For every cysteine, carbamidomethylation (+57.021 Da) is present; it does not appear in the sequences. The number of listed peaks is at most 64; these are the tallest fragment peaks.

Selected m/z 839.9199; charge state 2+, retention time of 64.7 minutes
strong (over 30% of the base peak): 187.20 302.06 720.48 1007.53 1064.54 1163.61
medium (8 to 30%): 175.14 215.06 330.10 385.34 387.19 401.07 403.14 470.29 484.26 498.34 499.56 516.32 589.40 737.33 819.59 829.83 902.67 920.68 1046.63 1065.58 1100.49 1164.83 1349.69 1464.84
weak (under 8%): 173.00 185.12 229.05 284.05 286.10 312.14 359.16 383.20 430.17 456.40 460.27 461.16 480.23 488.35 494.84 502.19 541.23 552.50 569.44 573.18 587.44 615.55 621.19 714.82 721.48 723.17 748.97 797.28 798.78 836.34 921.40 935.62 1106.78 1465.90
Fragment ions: y1 +R 175.14, y4 +TAI 460.27, y5 +E 589.40, y6 +M 720.48, y7 +V 819.59, y8 +T 920.68, y9 +S 1007.53, y10 +G 1064.54, y11 +V 1163.61, y13 +GE 1349.69, y14 +D 1464.84, b2 +TI 215.06, b3 +D 330.10, b4 +G 387.19, b5 +E 516.32, b6 +V 615.55, y10-H2O 1046.63, b3-H2O 312.14, b5-H2O 498.34, a2 187.20, a3 302.06, a5 488.35, a6 587.44, y6 13C 721.48, y10 13C 1065.58, y14 13C 1465.90
ID: TIDGEVGSTVMETAIR
Probability: 99%
PTMs: none | Molecular formula: C69H119N19O27S | Calculated mass: 1677.8244 Da | Error: +0.5 ppm | Bond coverage: 12 of 15 | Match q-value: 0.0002 | Protein's organism: Methylorubrum extorquens | Precursor neutral mass: 1677.825 Da | Order taken from the database: T1-I2, T13-I15

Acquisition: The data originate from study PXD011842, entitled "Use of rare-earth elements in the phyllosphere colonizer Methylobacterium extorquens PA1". Sample organism: Methylorubrum extorquens PA1. Recorded for this sample: strain: PA1; material: bacterial cells. Proteins were cut into peptides with trypsin. The peptide ions were fragmented by HCD; the mass spectrometer was Orbitrap Fusion. Expect fragment mass errors of up to 0.5 m/z.